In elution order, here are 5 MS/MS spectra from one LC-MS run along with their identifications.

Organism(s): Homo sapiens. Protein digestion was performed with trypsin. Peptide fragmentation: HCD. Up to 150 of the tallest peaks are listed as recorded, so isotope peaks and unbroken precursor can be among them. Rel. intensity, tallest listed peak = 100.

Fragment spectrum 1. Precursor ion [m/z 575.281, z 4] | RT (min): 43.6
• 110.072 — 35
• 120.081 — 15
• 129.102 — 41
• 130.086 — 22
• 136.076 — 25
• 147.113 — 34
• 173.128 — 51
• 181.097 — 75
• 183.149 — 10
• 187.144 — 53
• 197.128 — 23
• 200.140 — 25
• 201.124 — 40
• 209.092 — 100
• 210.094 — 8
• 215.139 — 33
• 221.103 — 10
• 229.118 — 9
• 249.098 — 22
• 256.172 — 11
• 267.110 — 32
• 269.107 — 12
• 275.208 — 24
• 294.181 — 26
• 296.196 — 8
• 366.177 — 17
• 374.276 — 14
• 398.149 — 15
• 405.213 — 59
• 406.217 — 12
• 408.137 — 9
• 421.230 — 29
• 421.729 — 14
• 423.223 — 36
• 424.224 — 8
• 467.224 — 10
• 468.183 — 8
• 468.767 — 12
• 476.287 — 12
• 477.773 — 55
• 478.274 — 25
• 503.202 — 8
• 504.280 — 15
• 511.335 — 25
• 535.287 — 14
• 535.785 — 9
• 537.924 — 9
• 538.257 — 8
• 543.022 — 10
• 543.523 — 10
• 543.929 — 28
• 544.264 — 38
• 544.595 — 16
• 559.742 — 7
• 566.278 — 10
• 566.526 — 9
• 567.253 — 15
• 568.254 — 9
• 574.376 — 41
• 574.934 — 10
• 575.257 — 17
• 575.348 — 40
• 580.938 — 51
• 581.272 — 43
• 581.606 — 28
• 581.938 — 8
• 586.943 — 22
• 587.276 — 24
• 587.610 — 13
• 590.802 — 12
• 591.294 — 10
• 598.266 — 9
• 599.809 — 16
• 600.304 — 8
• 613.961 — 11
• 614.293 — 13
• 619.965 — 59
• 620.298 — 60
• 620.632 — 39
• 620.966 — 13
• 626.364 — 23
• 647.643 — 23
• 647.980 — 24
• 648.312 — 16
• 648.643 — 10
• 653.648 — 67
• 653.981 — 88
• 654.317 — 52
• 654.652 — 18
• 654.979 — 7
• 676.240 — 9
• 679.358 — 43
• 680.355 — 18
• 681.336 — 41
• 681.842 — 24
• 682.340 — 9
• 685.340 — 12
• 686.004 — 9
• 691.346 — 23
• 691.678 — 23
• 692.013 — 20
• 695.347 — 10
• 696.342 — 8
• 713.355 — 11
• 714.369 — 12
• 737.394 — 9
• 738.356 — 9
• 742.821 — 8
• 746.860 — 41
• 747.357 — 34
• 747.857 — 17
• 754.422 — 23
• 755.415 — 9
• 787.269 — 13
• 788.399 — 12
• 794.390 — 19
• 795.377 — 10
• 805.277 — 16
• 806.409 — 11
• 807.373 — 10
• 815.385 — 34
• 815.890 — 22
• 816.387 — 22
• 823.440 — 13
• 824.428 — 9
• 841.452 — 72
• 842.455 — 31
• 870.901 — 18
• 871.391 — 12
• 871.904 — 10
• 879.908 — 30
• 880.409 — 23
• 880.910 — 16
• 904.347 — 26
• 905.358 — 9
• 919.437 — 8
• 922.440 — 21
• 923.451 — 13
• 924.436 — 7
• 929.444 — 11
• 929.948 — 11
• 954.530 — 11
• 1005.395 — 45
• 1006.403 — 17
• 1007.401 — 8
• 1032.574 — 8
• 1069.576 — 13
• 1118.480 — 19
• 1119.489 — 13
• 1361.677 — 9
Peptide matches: {"Q[Deamidated]PLTVEHMYEDISQDHVKK": "very high, 98%"}
Labelled peaks:
- y1, 147.113
- y2, 275.208
- y3, 374.276
- y4, 511.335
- y4^2, 256.172
- y5, 626.364
- y6, 754.422
- y7, 841.452
- y7^2, 421.230
- y8, 954.530
- y8^2, 477.773
- y9, 1069.576
- y9^2, 535.287
- y10^2, 599.809
- y11, 1361.677
- y11^2, 681.336
- y12^2, 746.860
- y13^2, 815.385
- y13^3, 543.929
- y14^2, 879.908
- y14^3, 586.943
- y15^2, 929.444
- y15^3, 619.965
- y16^3, 653.648
- y17^3, 691.346
- y18^4, 543.022
- b7, 806.409
- y1-H2O, 129.102
- y1-NH3, 130.086
- y6-NH3, 737.394
- y7-H2O, 823.440
- y7-NH3, 824.428
- y8-H2O^2, 468.767
- y10-H2O^2, 590.802
- y10-NH3^2, 591.294
- y14-H2O^2, 870.901
- y14-NH3^2, 871.391
- b2-H2O, 209.092
- b4-H2O, 423.223
- b7-H2O, 788.399
- b8-H2O, 919.437
- internal-TV-CO, 173.128
- internal-LT-CO, 187.144
- internal-LT-H2O, 197.128
- internal-TV, 201.124
- internal-LT, 215.139
- internal-VE, 229.118
- internal-EH-H2O, 249.098
- internal-EH, 267.110
- internal-HM, 269.107
- internal-VEH, 366.177
- internal-EHM, 398.149
- internal-YED, 408.137
- internal-TVEH, 467.224
- internal-SQDH, 468.183
- H immonium, 110.072
- Y immonium, 136.076
- b2-H2O 13C, 210.094
- y7^2 13C, 421.729
- b4-H2O 13C, 424.224
- y8^2 13C, 478.274
- y9^2 13C, 535.785
- y13^3 13C, 544.264
- y13^3 13C2, 544.595
- y14^3 13C, 587.276
- y14^3 13C2, 587.610
- y15^3 13C, 620.298
- y15^3 13C2, 620.632
- y15^3 13C3, 620.966
- y16^3 13C, 653.981
- y16^3 13C2, 654.317
- y16^3 13C3, 654.652
- y11^2 13C, 681.842
- y11^2 13C2, 682.340
- y17^3 13C, 691.678
- y17^3 13C2, 692.013
- y12^2 13C, 747.357
- y12^2 13C2, 747.857
- y13^2 13C, 815.890
- y13^2 13C2, 816.387
- y7 13C, 842.455
- y14^2 13C, 880.409
- y14^2 13C2, 880.910
- y15^2 13C, 929.948

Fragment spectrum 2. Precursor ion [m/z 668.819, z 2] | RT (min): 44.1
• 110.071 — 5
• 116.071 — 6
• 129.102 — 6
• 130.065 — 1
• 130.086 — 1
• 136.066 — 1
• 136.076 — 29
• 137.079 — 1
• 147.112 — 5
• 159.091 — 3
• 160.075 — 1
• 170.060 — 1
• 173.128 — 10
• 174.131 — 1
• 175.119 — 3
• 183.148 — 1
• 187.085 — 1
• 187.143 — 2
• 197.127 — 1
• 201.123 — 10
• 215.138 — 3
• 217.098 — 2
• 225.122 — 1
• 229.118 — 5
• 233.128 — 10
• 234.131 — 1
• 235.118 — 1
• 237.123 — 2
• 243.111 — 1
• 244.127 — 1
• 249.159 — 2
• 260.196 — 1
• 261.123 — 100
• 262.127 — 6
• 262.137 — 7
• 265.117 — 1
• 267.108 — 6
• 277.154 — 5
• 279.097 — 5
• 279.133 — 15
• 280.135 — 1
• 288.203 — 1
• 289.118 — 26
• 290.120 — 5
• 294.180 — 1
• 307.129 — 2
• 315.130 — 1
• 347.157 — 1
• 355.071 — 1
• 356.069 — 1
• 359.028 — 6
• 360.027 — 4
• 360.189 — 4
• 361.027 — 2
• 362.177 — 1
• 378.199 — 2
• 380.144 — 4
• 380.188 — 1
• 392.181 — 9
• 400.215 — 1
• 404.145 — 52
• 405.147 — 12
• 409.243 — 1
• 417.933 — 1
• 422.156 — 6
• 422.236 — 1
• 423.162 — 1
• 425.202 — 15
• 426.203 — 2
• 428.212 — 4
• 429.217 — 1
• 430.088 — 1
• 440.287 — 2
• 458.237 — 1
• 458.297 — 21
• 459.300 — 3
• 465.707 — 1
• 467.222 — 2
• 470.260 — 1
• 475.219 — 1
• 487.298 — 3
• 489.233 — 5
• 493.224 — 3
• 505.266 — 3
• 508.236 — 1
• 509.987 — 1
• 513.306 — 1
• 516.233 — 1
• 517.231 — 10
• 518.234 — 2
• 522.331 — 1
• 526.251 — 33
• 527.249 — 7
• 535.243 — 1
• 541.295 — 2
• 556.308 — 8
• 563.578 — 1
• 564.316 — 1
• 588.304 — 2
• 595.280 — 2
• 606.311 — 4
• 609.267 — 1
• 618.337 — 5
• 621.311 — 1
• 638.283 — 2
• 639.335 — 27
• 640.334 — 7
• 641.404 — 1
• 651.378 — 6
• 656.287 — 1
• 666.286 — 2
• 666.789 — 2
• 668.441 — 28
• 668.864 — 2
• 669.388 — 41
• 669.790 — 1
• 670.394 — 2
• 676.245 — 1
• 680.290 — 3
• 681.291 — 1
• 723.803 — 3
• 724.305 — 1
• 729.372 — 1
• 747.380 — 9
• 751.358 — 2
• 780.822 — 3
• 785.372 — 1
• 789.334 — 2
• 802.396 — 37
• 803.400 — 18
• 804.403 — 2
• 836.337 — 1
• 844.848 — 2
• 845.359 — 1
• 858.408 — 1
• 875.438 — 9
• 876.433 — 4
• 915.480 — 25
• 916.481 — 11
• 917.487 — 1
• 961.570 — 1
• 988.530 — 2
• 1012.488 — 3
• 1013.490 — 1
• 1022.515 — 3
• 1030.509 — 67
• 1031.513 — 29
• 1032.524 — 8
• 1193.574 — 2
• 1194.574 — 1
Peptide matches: {"[Acetyl]-TYDLYITYDK": "very high, 99%"}
Labelled peaks:
- y1, 147.112
- y2, 262.137
- y3, 425.202
- y4, 526.251
- y5, 639.335
- y6, 802.396
- y7, 915.480
- y8, 1030.509
- y9, 1193.574
- b2, 307.129
- b3, 422.156
- b4, 535.243
- y1-H2O, 129.102
- y1-NH3, 130.086
- y2-H2O, 244.127
- y4-H2O, 508.236
- y6-NH3, 785.372
- y8-H2O, 1012.488
- b2-H2O, 289.118
- b3-H2O, 404.145
- b4-H2O, 517.231
- b5-H2O, 680.290
- a1, 116.071
- a2, 279.133
- internal-IT-CO, 187.143
- internal-IT-H2O, 197.127
- internal-DL-CO, 201.123
- internal-IT, 215.138
- internal-DL, 229.118
- internal-TY-CO, 237.123
- internal-LY-CO, 249.159
- internal-TY, 265.117
- internal-LY, 277.154
- internal-YD, 279.097
- internal-YIT-H2O, 360.189
- internal-YIT, 378.199
- internal-TYD, 380.144
- internal-YDL, 392.181
- internal-DLYI, 505.266
- Y immonium, 136.076
- Y immonium 13C, 137.079
- a2 13C, 280.135
- b2-H2O 13C, 290.120
- b3-H2O 13C, 405.147
- b3 13C, 423.162
- y3 13C, 426.203
- b4-H2O 13C, 518.234
- y5 13C, 640.334
- b5-H2O 13C, 681.291
- y6 13C, 803.400
- y6 13C2, 804.403
- y7 13C, 916.481
- y7 13C2, 917.487
- y8-H2O 13C, 1013.490
- y8 13C, 1031.513
- y8 13C2, 1032.524
- y9 13C, 1194.574

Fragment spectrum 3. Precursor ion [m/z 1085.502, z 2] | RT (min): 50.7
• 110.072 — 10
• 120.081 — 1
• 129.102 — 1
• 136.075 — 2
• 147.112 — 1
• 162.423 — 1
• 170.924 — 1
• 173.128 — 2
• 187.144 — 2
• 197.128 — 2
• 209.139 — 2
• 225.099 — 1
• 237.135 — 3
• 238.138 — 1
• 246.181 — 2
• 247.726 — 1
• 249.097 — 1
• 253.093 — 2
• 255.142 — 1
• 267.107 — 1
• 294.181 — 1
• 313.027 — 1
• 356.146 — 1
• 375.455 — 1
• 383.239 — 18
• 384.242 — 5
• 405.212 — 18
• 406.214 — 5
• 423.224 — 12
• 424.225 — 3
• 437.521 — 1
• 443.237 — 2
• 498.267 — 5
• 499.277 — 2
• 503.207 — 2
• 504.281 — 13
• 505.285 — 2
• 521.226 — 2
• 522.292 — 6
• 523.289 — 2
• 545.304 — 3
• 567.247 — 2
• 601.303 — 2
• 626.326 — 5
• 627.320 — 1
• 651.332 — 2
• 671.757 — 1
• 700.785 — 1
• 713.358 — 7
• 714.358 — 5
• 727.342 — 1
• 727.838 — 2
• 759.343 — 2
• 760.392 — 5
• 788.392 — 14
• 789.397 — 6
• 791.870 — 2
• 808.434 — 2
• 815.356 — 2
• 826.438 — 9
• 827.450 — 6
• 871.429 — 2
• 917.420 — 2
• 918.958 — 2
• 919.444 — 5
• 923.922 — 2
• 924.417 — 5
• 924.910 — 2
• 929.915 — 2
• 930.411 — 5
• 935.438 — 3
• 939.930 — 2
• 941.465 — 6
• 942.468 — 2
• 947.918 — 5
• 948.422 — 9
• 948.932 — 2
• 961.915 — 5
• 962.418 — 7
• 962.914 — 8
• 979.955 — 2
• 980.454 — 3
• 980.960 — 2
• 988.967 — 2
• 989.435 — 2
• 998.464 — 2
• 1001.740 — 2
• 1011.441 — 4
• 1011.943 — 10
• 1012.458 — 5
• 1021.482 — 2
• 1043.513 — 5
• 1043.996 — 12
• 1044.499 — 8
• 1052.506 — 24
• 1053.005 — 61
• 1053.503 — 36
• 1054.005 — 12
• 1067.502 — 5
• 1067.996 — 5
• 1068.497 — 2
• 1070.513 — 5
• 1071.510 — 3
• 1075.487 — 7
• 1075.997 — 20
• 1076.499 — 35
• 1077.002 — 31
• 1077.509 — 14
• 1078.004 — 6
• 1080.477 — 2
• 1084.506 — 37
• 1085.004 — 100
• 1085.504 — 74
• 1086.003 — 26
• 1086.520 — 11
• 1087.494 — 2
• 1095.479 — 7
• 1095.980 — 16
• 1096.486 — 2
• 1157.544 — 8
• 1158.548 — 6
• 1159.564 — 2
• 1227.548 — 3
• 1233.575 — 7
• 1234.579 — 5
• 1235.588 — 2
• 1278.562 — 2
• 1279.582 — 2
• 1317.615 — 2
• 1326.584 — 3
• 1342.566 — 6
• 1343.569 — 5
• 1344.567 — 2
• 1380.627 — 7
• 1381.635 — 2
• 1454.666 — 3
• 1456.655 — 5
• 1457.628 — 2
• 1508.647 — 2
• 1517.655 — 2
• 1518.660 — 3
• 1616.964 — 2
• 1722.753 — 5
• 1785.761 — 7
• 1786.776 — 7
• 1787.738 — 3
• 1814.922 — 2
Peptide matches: {"Q[Deamidated]PLTVEHMYEDISQDHVK": "high, 90%"}
Labelled peaks:
- y1, 147.112
- y2, 246.181
- y3, 383.239
- y4, 498.267
- y5, 626.326
- y6, 713.358
- y7, 826.438
- y8, 941.465
- y9, 1070.513
- y10, 1233.575
- b17^2, 1012.458
- y1-H2O, 129.102
- y7-H2O, 808.434
- y9-H2O, 1052.506
- b4-H2O, 423.224
- b5-H2O, 522.292
- b6-H2O, 651.332
- b7-H2O, 788.392
- p-H2O^2, 1076.499
- p^2, 1085.504
- internal-YEDI, 521.226
- H immonium, 110.072
- Y immonium, 136.075
- y3 13C, 384.242
- b4-H2O 13C, 424.225
- y6 13C, 714.358
- b7-H2O 13C, 789.397
- y8 13C, 942.468
- y9 13C, 1071.510
- p-H2O^2 13C, 1077.002
- p-H2O^2 13C2, 1077.509
- p-H2O^2 13C3, 1078.004
- p^2 13C, 1086.003
- y10 13C, 1234.579
- y10 13C2, 1235.588

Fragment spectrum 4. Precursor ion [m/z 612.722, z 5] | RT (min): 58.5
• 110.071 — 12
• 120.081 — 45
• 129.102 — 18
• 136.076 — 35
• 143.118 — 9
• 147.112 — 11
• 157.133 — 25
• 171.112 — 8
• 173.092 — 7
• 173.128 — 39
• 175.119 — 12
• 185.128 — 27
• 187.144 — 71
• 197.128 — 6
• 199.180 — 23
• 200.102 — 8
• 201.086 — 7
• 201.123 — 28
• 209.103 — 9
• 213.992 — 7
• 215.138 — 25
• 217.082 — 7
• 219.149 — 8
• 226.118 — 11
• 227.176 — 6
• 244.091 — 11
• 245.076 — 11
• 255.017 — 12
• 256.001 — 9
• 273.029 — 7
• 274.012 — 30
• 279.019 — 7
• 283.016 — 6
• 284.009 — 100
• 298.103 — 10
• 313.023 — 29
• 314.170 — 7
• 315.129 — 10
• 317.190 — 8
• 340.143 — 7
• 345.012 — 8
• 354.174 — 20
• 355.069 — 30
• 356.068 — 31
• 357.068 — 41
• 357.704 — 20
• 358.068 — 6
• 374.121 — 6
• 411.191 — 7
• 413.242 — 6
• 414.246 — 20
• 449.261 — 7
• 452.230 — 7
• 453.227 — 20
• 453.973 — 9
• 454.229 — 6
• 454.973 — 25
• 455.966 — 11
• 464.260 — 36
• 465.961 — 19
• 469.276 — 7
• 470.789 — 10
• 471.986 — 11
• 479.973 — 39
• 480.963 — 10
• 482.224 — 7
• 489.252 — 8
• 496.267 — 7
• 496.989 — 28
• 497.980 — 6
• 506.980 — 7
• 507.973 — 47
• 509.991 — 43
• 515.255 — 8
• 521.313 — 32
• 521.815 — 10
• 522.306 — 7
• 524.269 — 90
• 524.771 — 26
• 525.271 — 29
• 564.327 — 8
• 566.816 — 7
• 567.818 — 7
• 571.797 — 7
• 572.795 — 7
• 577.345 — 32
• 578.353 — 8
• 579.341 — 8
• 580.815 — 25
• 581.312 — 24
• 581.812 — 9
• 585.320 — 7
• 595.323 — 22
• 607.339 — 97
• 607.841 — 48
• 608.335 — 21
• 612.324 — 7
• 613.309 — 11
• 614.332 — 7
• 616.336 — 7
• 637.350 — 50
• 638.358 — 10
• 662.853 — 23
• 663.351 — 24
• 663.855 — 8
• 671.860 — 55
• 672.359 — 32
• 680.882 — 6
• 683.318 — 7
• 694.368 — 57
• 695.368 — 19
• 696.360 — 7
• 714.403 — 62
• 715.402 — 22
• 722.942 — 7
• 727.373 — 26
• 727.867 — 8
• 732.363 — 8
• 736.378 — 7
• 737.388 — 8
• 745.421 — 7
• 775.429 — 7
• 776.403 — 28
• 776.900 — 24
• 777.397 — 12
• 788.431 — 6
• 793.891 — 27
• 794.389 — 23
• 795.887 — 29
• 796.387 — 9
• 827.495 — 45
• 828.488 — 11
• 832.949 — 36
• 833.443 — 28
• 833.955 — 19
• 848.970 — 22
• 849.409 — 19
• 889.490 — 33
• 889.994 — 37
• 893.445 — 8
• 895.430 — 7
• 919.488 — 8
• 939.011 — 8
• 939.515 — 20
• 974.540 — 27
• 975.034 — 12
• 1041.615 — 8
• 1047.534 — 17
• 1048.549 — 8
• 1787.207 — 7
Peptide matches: {"AHMLALGPQQLLAQDEEGDTLLHLFAAR with an M+1 precursor": "high, 90%"}
Labelled peaks:
- y1, 175.119
- y3, 317.190
- y4, 464.260
- y5, 577.345
- y6, 714.403
- y6^2, 357.704
- y7, 827.495
- y7^2, 414.246
- y8^2, 470.789
- y9, 1041.615
- y9^2, 521.313
- y11^2, 607.339
- y12^2, 671.860
- y13^2, 736.378
- y14^2, 793.891
- y16^2, 893.445
- b2, 209.103
- b3, 340.143
- b4, 453.227
- b5, 524.269
- b6, 637.350
- b7, 694.368
- b9, 919.488
- b10, 1047.534
- b11^2, 580.815
- y12-H2O^2, 662.853
- y12-NH3^2, 663.351
- y13-H2O^2, 727.373
- y15-NH3^2, 849.409
- a5, 496.267
- internal-LG-CO, 143.118
- internal-LA-CO, 157.133
- internal-LG, 171.112
- internal-LA, 185.128
- internal-TL-CO, 187.144
- internal-TL-H2O, 197.128
- internal-LL-CO, 199.180
- internal-AQ, 200.102
- internal-TL, 215.138
- internal-DT, 217.082
- internal-PQ, 226.118
- internal-LL, 227.176
- internal-QD, 244.091
- internal-DE, 245.076
- internal-AQD, 315.129
- internal-PQQ, 354.174
- internal-DEE, 374.121
- H immonium, 110.071
- F immonium, 120.081
- b4 13C, 454.229
- y9^2 13C, 521.815
- b5 13C, 525.271
- y5 13C, 578.353
- b11^2 13C, 581.312
- b11^2 13C2, 581.812
- y11^2 13C, 607.841
- b6 13C, 638.358
- y12-NH3^2 13C, 663.855
- y12^2 13C, 672.359
- b7 13C, 695.368
- y6 13C, 715.402
- y14^2 13C, 794.389

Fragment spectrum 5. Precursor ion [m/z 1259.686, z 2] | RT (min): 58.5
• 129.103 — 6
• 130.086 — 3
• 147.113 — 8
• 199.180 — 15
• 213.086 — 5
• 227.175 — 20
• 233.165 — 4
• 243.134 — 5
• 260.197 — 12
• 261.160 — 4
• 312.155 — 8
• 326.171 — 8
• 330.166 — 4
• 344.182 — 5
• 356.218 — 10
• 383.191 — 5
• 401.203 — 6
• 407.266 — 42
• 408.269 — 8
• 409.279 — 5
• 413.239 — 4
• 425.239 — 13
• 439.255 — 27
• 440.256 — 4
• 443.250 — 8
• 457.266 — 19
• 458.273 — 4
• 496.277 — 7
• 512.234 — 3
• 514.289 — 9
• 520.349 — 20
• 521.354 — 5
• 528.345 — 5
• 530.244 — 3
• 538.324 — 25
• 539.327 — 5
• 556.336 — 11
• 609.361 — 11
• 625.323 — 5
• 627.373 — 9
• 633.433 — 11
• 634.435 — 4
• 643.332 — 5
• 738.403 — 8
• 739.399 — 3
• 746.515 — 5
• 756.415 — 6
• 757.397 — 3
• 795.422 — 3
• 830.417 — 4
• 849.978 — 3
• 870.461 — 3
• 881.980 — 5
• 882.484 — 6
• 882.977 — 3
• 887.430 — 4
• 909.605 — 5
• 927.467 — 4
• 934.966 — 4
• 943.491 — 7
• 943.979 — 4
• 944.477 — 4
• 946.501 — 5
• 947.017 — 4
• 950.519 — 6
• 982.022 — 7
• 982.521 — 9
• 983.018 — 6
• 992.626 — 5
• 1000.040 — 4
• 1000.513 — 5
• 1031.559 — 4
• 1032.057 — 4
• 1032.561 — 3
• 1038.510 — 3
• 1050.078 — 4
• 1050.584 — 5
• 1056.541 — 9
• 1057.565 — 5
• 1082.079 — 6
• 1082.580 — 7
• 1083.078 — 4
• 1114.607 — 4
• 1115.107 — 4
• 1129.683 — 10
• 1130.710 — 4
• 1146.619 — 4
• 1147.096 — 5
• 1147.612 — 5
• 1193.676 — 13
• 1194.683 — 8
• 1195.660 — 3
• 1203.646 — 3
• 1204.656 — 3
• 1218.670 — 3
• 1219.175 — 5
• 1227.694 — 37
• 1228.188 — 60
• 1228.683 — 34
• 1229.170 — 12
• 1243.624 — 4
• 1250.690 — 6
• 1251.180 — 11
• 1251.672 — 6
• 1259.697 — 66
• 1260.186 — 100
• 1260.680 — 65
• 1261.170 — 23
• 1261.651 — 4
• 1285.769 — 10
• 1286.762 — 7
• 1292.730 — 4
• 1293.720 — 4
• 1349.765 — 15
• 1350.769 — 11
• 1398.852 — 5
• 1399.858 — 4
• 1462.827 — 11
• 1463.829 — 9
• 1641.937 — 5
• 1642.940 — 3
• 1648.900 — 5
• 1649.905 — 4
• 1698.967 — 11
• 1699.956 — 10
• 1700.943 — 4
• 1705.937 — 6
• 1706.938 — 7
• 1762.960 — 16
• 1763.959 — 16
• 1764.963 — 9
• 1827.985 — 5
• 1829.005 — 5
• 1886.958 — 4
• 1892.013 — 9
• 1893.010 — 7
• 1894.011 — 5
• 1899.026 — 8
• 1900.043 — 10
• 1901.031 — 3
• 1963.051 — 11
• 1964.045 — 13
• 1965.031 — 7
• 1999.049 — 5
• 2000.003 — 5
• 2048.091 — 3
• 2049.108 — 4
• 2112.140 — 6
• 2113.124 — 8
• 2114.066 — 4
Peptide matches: {"IIETVAEGGGELGVHM[Oxidation]YLLIFLK": "very high, 99%"}
Labelled peaks:
- y1, 147.113
- y2, 260.197
- y3, 407.266
- y4, 520.349
- y5, 633.433
- y6, 746.515
- y9, 1193.676
- y10, 1292.730
- y11, 1349.765
- y12, 1462.827
- y14, 1648.900
- y15, 1705.937
- y16, 1762.960
- y16^2, 881.980
- y17, 1892.013
- y17^2, 946.501
- y18, 1963.051
- y18^2, 982.022
- y19^2, 1031.559
- y20^2, 1082.079
- b2, 227.175
- b3, 356.218
- b4, 457.266
- b5, 556.336
- b6, 627.373
- b7, 756.415
- b9, 870.461
- b10, 927.467
- b19, 1999.049
- y1-H2O, 129.103
- y1-NH3, 130.086
- y9-CH4SO, 1129.683
- y11-CH4SO, 1285.769
- y12-CH4SO, 1398.852
- y15-CH4SO, 1641.937
- y16-CH4SO, 1698.967
- y16-CH4SO^2, 849.978
- y18-CH4SO, 1899.026
- y20-CH4SO^2, 1050.078
- b4-H2O, 439.255
- b5-H2O, 538.324
- b6-H2O, 609.361
- b7-H2O, 738.403
- b8-H2O, 795.422
- b11-H2O, 1038.510
- a2, 199.180
- p-H2O^2, 1250.690
- internal-IF-CO, 233.165
- internal-IE, 243.134
- internal-IF, 261.160
- internal-ETV-H2O, 312.155
- internal-IET-H2O, 326.171
- internal-ETV, 330.166
- internal-IET, 344.182
- internal-ETVA, 401.203
- internal-IETV, 443.250
- y3 13C, 408.269
- b4-H2O 13C, 440.256
- b4 13C, 458.273
- y4 13C, 521.354
- b5-H2O 13C, 539.327
- y5 13C, 634.435
- y16^2 13C, 882.484
- y18^2 13C, 982.521
- y18^2 13C2, 983.018
- y19^2 13C, 1032.057
- y19^2 13C2, 1032.561
- y20-CH4SO^2 13C, 1050.584
- y20^2 13C, 1082.580
- y20^2 13C2, 1083.078
- y9 13C, 1194.683
- y11-CH4SO 13C, 1286.762
- y11 13C, 1350.769
- y12-CH4SO 13C, 1399.858
- y12 13C, 1463.829
- y15-CH4SO 13C, 1642.940
- y14 13C, 1649.905
- y16-CH4SO 13C, 1699.956
- y15 13C, 1706.938
- y16 13C, 1763.959
- y16 13C2, 1764.963
- y17 13C, 1893.010
- y17 13C2, 1894.011
- y18-CH4SO 13C, 1900.043
- y18-CH4SO 13C2, 1901.031
- y18 13C, 1964.045